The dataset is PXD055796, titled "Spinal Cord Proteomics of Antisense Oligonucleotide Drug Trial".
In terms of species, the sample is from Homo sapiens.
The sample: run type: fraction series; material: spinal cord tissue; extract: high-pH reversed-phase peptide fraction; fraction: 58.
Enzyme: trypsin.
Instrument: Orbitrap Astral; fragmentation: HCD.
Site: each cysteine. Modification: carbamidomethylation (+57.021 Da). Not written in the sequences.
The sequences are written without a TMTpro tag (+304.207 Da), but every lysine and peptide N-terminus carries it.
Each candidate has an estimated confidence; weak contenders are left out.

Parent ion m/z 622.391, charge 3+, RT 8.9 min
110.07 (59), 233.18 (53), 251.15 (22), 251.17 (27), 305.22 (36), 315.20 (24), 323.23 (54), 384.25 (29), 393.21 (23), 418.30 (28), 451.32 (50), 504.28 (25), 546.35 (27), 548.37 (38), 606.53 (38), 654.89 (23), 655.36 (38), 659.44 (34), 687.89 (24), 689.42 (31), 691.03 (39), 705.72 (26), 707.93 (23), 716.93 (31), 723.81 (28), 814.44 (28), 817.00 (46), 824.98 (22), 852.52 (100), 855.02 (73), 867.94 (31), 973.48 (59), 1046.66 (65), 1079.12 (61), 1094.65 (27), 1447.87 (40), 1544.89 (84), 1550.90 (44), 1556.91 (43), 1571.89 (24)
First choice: LAGIINFQRPK (99%)
Modified residues: only the fixed ones
Formula: C74[13C]14H147N19[15N]4O20
Calculated mass: 1864.1544 Da
Backbone bonds with an ion: 5 of 10
Source protein: 26S proteasome non-ATPase regulatory subunit 12 (PSMD12, O00232)
Location: 409-419
Species: Homo sapiens
Precursor neutral mass: 1864.151 Da
Order not fixed by the main ion series: A2-G3, I5-R9
Annotation:
whole tag	305.22
b1	418.30
y1	451.32
b3	546.35
y2	548.37
b4	659.44
b10^2	707.93
y10	1447.87